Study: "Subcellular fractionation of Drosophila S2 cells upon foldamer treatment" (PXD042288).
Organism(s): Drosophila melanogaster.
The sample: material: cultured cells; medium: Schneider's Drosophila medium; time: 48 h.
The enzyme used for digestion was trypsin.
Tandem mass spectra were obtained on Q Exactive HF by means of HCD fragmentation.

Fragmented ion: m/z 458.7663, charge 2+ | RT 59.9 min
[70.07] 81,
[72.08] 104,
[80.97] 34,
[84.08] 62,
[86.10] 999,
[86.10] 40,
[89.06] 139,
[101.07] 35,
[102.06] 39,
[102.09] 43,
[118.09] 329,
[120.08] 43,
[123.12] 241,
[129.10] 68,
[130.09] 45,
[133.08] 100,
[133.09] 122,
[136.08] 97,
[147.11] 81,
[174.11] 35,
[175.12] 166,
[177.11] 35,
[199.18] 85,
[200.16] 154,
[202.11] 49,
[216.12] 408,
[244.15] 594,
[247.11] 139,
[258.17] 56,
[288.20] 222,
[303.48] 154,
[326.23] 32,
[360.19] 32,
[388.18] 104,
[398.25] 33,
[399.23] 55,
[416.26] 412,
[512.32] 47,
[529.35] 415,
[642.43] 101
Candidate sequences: {"[Gln->pyro-Glu]-QYLLQLR": "high"}
Precursor error: +0.3 ppm
Intensity explained: 47%
Bond coverage: 5 of 6
Precursor neutral mass: 915.518 Da
Residues whose order the peaks leave open: Q1-Y2
Peak identities:
86.10,imm L/I
529.35,y4
416.26,y3
288.20,y2
175.12,y1
247.11,a2
388.18,b3
642.43,y5
136.08,imm Y
399.23,y3-NH3
512.32,y4-NH3
101.07,imm Q
398.25,y3-H2O
360.19,a3